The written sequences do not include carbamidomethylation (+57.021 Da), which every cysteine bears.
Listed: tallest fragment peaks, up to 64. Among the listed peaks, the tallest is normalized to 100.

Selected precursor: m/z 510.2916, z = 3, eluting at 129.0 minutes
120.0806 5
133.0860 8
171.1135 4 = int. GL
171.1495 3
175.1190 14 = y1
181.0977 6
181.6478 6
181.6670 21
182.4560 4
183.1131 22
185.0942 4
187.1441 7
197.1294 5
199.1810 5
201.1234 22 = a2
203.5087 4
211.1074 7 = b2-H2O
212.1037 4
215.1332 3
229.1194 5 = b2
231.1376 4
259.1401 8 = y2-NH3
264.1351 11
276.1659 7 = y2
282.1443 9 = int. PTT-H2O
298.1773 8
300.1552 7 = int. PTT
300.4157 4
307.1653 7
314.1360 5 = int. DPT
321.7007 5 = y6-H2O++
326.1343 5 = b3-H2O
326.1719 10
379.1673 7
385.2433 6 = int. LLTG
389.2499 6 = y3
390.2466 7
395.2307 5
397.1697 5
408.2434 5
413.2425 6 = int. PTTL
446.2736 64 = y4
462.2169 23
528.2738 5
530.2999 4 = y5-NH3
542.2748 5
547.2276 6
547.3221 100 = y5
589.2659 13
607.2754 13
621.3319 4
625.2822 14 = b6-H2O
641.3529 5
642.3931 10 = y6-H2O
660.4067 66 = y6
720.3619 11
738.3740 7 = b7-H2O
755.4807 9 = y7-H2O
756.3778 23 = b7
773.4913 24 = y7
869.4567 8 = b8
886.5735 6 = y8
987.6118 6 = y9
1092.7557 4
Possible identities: {"EVDPTTLLLTGLTR": "very strong"}
Share of listed intensity explained: 63% | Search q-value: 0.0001 | Protein match: Conserved protein (Rv2314c, P71898) | Organism: Mycobacterium tuberculosis | Order not shown by the fragments: E1-V2, D3-T5

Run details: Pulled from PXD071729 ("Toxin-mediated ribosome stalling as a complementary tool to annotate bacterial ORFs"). Taxonomy: Mycobacterium tuberculosis H37Rv. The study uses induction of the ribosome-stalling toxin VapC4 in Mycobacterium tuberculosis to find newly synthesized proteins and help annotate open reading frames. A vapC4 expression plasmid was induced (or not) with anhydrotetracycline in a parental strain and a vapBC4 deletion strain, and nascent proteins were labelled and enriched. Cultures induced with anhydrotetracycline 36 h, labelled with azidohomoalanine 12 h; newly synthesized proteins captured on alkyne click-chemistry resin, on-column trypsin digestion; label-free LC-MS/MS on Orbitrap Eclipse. enzyme=trypsin. The instrument was Orbitrap Eclipse.